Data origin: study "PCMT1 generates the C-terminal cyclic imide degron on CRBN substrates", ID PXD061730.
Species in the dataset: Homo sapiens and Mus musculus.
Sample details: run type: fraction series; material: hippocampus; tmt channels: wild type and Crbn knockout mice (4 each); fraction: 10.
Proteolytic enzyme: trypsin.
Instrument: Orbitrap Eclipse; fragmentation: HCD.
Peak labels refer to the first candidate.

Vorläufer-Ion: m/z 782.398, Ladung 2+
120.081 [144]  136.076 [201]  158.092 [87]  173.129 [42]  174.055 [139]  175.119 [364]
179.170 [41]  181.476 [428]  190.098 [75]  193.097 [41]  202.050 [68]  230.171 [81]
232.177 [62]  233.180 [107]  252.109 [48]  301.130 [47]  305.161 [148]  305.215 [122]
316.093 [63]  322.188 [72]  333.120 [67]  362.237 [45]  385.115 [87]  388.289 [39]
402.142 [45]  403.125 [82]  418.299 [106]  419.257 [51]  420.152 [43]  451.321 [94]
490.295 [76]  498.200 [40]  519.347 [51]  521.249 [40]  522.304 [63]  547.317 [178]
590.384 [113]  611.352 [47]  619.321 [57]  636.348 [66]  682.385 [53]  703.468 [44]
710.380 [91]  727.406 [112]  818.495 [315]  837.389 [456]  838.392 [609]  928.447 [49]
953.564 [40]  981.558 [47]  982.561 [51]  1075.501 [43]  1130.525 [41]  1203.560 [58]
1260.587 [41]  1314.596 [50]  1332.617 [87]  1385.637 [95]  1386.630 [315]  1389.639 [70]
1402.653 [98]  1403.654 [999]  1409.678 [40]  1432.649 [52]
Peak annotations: 175.119 y1+ +R; 322.188 y2+ +F; 522.304 y4+ +SL; 636.348 y5+ +N; 362.237 b1+ +(tmtpro)-G; 419.257 b2+ +G; 490.295 b3+ +A; 547.317 b4+ +G; 710.380 b5+ +Y; 928.447 b6+ +W(diox); 158.092 y1-NH3+; 305.161 y2-NH3+; 619.321 y5-NH3+; 837.389 y6-NH3+; 682.385 a5+; 402.142 int W(diox)NS-H2O; 420.152 int W(diox)NS; 120.081 imm. F; 136.076 imm. Y; 305.215 tag ion
Matches:
1. (tmtpro)-GGAGYW(diox)NSLFR - 0.90
Modified residues: a TMTpro tag on the N-terminus and dioxidation on W6 | Calculated monoisotopic mass: 1562.7802 Da | Share of listed intensity explained: 32% | Bonds covered: 9 of 10 | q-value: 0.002 | Order not shown by the fragments: S8-L9